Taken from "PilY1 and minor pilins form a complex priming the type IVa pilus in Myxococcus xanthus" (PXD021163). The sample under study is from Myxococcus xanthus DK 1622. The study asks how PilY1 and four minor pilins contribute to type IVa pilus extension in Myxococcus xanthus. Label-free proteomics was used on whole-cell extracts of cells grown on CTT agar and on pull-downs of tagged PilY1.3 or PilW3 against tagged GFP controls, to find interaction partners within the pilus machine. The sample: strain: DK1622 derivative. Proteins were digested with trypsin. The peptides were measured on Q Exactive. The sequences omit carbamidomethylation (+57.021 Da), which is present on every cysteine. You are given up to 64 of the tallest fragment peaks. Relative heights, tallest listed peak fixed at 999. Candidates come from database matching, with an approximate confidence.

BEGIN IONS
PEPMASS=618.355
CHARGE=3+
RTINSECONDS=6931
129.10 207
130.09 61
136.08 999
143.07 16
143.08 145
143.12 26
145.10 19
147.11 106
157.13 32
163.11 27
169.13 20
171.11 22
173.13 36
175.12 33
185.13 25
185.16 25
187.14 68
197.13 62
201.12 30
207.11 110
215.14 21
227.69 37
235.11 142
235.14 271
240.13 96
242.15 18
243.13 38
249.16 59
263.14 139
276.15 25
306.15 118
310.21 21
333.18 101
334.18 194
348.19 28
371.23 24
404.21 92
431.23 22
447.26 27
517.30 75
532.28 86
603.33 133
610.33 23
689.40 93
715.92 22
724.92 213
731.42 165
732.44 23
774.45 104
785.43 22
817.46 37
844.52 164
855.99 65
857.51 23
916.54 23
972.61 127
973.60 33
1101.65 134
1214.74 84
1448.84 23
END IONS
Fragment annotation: imm Y at 136.08 | int(YV-CO) at 235.14 | y13²⁺ at 724.92 | y1-H2O at 129.10 | int(AYV) at 334.18 | y7 at 731.42 | y8 at 844.52 | b2 at 143.08 | int(AY) at 235.11 | int(YV) at 263.14 | y10 at 1101.65 | y9 at 972.61 | b3 at 306.15 | int(AY-CO) at 207.11 | y1 at 147.11 | y14²⁺ at 774.45 | y3 at 333.18 | y12²⁺ at 689.40 | y4 at 404.21 | y11 at 1214.74 | y5 at 517.30 | int(LT-CO) at 187.14 | y15²⁺ at 855.99 | int(LT-H2O) at 197.13 | y1-NH3 at 130.09 | int(IE) at 243.13 | int(LA-CO) at 157.13 | int(AYI) at 348.19 | int(VAYI) at 447.26 | int(VA-CO) at 143.12 | int(LA) at 185.13 | y2 at 276.15 | int(IEK) at 371.23 | y13 at 1448.84 | int(VA) at 171.11 | y13-H2O²⁺ at 715.92 | int(LT) at 215.14 | int(LAG) at 242.15
Interpretation: AAYVAYIEKLLTLAGEK - 0.99
Modifications: none
Formula: C87H141N19O25
Share of listed intensity explained: 84%
Bonds covered: 14 of 16
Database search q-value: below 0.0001
Taxon: Myxococcus xanthus
Precursor neutral mass: 1852.043 Da
Order taken from the database: L11-T12